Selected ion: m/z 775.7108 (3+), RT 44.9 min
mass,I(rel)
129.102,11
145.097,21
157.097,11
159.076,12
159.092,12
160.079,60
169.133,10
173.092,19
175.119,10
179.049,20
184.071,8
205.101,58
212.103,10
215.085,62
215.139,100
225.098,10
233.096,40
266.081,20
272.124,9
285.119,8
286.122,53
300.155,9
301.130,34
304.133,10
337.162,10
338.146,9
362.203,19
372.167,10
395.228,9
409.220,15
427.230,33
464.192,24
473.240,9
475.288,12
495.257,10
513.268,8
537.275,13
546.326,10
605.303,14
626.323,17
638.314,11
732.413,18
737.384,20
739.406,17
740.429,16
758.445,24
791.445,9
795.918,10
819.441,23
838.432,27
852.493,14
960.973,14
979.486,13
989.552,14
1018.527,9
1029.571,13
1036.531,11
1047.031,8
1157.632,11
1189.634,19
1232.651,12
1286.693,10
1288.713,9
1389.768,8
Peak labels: {"y4": 427.230, "y6 +AQ": 626.323, "y7 +I": 739.406, "y8 +L": 852.493, "y9 +H": 989.552, "y11 +AE": 1189.634, "y12 +V": 1288.713, "y13 +T": 1389.768, "y15++ +NS": 795.918, "y19++": 960.973, "y21++ +AT": 1047.031, "b2 +MT": 233.096, "b3 +A": 304.133, "y4-H2O": 409.220, "y5-H2O": 537.275, "b2-H2O": 215.085, "b3-H2O": 286.122, "a2": 205.101, "internal-VAE": 300.155, "internal-AQH": 337.162, "internal-AEH": 338.146}
Best candidate: MTATGSGENSTVAEHLIAQHSAI, 0.99
Elemental formula: C96H157N29O36S
Calculated mass: 2324.1067 Da
Explained intensity: 37%
Backbone bonds with an ion: 12 of 22
Source protein: COP9 signalosome complex subunit 6 (COPS6, Q7L5N1)
Neutral mass: 2324.111 Da
Residues the ladder does not order: M1-T2, G5-E8, N9-S10, A13-E14, A18-Q19, H20-I23

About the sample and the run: The origin of the sample is Homo sapiens. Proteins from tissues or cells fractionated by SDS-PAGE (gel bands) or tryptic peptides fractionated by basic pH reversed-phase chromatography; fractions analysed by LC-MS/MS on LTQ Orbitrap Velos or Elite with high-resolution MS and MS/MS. Experimental condition: clinical group: histologically normal; time: adult; material: monocytes; extract: basic reversed-phase peptide fractionation; method: basic reversed-phase fractionation, LTQ Orbitrap Elite; fraction: 10. Dissociation method: HCD.